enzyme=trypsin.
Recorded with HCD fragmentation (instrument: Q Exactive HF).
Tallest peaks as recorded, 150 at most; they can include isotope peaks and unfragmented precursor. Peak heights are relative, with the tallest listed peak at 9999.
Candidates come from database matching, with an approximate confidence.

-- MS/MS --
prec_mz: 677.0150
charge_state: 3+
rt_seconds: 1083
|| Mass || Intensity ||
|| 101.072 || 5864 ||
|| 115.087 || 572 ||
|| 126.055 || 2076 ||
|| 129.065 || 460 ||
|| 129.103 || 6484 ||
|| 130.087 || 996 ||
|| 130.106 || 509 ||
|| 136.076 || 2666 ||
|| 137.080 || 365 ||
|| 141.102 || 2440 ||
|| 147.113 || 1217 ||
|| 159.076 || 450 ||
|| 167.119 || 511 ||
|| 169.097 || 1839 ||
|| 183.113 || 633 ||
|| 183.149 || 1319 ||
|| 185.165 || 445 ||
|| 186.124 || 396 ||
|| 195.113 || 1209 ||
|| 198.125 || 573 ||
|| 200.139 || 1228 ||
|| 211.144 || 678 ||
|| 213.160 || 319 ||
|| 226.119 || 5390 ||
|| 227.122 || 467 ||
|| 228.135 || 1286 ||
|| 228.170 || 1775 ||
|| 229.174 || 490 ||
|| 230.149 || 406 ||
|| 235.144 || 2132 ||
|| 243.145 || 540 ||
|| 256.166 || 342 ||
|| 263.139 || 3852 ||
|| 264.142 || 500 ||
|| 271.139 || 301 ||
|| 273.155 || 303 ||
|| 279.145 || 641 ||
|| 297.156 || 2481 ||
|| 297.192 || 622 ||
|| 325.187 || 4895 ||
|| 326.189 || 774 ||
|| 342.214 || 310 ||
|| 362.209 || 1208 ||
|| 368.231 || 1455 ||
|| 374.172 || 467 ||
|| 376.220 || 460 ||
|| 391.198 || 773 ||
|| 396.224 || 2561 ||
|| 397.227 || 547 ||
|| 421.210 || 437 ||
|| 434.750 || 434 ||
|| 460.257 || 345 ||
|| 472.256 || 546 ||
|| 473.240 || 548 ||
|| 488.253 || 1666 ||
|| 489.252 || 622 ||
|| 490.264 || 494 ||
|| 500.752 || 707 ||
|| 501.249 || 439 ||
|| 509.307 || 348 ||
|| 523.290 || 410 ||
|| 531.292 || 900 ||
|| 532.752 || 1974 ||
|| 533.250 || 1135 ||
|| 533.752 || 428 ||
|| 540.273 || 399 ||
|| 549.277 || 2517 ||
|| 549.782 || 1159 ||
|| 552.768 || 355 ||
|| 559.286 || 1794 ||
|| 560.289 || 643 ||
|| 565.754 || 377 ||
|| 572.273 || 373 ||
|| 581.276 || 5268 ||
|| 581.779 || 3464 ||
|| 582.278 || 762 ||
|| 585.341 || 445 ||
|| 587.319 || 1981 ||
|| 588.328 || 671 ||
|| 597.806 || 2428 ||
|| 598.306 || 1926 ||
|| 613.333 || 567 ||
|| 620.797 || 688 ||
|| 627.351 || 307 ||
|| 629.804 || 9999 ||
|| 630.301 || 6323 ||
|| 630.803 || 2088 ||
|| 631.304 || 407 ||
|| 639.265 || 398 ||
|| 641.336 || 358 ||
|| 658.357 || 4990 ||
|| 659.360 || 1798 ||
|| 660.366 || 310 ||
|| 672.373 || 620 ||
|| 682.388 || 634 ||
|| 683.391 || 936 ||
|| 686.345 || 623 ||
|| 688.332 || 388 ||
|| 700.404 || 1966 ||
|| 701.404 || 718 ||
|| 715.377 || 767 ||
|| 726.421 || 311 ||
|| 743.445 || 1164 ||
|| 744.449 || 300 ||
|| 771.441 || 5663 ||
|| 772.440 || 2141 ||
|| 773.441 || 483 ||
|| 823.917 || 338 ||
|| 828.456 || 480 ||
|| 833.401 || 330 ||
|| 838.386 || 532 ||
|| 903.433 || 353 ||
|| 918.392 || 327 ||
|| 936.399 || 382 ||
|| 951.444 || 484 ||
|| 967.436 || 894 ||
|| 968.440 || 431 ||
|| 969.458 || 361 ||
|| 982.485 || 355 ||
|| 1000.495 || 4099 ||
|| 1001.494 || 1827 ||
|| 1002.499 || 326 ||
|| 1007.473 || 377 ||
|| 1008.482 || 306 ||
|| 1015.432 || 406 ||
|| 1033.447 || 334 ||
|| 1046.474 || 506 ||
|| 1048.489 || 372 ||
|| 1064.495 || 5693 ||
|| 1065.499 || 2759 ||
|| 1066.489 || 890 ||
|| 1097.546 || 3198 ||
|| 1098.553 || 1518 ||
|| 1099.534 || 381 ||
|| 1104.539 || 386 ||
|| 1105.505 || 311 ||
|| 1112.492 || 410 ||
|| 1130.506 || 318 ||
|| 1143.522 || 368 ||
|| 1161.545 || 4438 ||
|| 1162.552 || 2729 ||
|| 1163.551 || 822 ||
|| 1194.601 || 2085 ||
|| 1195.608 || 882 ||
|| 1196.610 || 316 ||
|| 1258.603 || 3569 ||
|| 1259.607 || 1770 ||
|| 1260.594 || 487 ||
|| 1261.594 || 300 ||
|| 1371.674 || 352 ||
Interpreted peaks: 629.804: y10^2; 129.103: y1-18; 630.301: y10^2 iso1; 101.072: immonium Q; 1064.495: y8; 771.441: b7; 226.119: int(PQ); 581.276: y9^2; 658.357: b6; 325.187: int(PQV); 1161.545: y9; 1000.495: y8-64; 263.139: int(VY); 1258.603: y10; 581.779: y9^2 iso1; 1097.546: y9-64; 1065.499: y8 iso1; 1162.552: y9 iso1; 136.076: immonium Y; 396.224: b4; 549.277: y9-64^2; 297.156: b3; 141.102: a2; 597.806: y10-64^2; 772.440: b7 iso1; 235.144: int(VY-28); 630.803: y10^2 iso2; 1194.601: y10-64; 587.319: int(PQVYV); 532.752: y8^2; 700.404: int(PQVYVL); 598.306: y10-64^2 iso1; 169.097: b2; 1001.494: y8-64 iso1; 659.360: b6 iso1; 559.286: b5; 1259.607: y10 iso1; 488.253: int(PQVY); 1098.553: y9-64 iso1; 368.231: a4; 183.149: int(LP-28); 228.135: int(QV); 200.139: int(QV-28); 147.113: y1; 195.113: int(PP); 362.209: int(VYV); 743.445: a7; 549.782: y9-64^2 iso1; 533.250: y8^2 iso1; 130.087: y1-17; 531.292: a5; 967.436: y7; 1195.608: y10-64 iso1; 1163.551: y9 iso2; 326.189: int(PQV) iso1; 391.198: int(QVY); 582.278: y9^2 iso2; 701.404: int(PQVYVL) iso1; 500.752: y8-64^2; 620.797: y10-18^2; 211.144: int(LP); 588.328: int(PQVYV) iso1; 560.289: b5 iso1; 279.145: b3-18; 686.345: y11^2; 489.252: int(PQVY) iso1; 198.125: int(PQ-28); 397.227: b4 iso1; 167.119: int(PP-28); 130.106: y1-18 iso1; 1046.474: y8-18; 264.142: int(VY) iso1; 490.264: int(QVYV); 773.441: b7 iso2; 227.122: int(PQ) iso1; 185.165: int(VL-28); 501.249: y8-64^2 iso1; 421.210: int(PPPE); 968.440: y7 iso1; 533.752: y8^2 iso2; 523.290: y4; 631.304: y10^2 iso3; 230.149: int(TK); 639.265: int(PPEE(cam)E); 572.273: y9-18^2; 1143.522: y9-18; 137.080: immonium Y iso1; 641.336: b6-17; 1371.674: y11; 1002.499: y8-64 iso2; 213.160: int(VL); 1196.610: y10-64 iso2; 660.366: b6 iso2; 744.449: a7 iso1
Rank 1: APQVYVLPPPEE(cam)EM(ox)TKK
P(correct): 35%
Other possibilities: APQVYVLPPPEEE(cam)M(ox)TKK (30%); APQVYVLPPPE(cam)EEM(ox)TKK (5%); something else (30%)
The doubt is over which residue is modified.
Measured neutral mass: 2028.023 Da